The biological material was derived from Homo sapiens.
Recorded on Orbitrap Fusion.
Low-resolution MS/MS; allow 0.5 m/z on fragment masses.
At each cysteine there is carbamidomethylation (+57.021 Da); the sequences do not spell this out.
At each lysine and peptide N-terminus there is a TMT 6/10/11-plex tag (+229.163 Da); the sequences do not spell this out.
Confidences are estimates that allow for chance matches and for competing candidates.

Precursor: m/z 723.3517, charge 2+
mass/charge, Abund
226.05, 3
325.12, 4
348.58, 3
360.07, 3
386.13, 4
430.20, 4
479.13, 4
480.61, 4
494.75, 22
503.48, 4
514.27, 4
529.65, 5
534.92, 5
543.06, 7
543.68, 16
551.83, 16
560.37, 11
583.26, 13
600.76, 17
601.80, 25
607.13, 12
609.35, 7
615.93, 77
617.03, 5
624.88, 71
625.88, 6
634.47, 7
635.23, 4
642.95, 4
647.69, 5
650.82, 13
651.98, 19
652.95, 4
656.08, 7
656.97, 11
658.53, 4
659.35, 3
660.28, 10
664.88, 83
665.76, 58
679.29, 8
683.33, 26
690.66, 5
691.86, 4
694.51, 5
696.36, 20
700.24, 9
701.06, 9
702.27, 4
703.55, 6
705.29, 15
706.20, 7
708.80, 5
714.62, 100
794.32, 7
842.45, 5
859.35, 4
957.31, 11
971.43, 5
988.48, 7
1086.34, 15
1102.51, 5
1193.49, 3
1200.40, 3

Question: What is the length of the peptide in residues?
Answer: 9 amino acid residues.

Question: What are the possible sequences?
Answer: RQS[Phospho]LYENQV (confident)

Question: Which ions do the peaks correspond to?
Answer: [(348.58, "b_4-H3PO4²⁺"), (360.07, "y_3"), (386.13, "b_1"), (430.20, "b_5-H3PO4²⁺"), (494.75, "b_6-H3PO4²⁺"), (514.27, "b_2"), (543.68, "b_6²⁺"), (551.83, "b_7-H3PO4²⁺"), (583.26, "b_3-H3PO4"), (600.76, "b_7²⁺"), (615.93, "b_8-H3PO4²⁺"), (651.98, "y_5"), (652.95, "y_5 13C"), (664.88, "b_8²⁺"), (696.36, "b_4-H3PO4"), (714.62, "precursor-H2O²⁺"), (794.32, "b_4"), (859.35, "b_5-H3PO4"), (957.31, "b_5"), (988.48, "b_6-H3PO4"), (1086.34, "b_6"), (1102.51, "b_7-H3PO4"), (1200.40, "b_7")]